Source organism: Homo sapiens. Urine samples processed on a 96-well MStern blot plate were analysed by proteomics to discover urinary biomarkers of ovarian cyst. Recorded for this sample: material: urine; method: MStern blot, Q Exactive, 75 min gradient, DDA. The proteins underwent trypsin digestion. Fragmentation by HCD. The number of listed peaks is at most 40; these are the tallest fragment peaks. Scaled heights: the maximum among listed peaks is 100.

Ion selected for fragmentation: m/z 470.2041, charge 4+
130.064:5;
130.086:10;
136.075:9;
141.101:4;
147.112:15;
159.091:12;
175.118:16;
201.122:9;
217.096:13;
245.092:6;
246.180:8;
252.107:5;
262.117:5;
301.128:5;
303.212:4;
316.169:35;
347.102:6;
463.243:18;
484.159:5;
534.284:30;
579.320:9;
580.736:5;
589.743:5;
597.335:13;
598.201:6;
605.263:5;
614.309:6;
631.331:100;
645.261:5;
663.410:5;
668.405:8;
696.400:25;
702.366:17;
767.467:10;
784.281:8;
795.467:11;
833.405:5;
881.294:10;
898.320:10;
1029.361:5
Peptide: FNWNHC(cam)GEMAPAC(cam)KR (high, 99%)
PTMs: carbamidomethylation on C6 and carbamidomethylation on C13; Chemical formula: C79H116N26O22S3; Error: -2.5 ppm; Intensity explained: 56%; Bonds covered: 8 of 14; Source protein: Folate receptor alpha (FOLR1, P15328); Precursor neutral mass: 1876.787 Da; Order taken from the database: F1-N2, W3-E8
Peak labels: y5 at 631.33 | y5++ at 316.17 | y4 at 534.28 | y3 at 463.24 | y6 at 702.37 | y1 at 175.12 | imm. W at 159.09 | y5-NH3 at 614.31 | b2-NH3 at 245.09 | int C(cam)GE at 347.10 | y7 at 833.41 | int NH at 252.11 | int HC(cam)GE at 484.16 | b2 at 262.12 | int NW at 301.13 | y2 at 303.21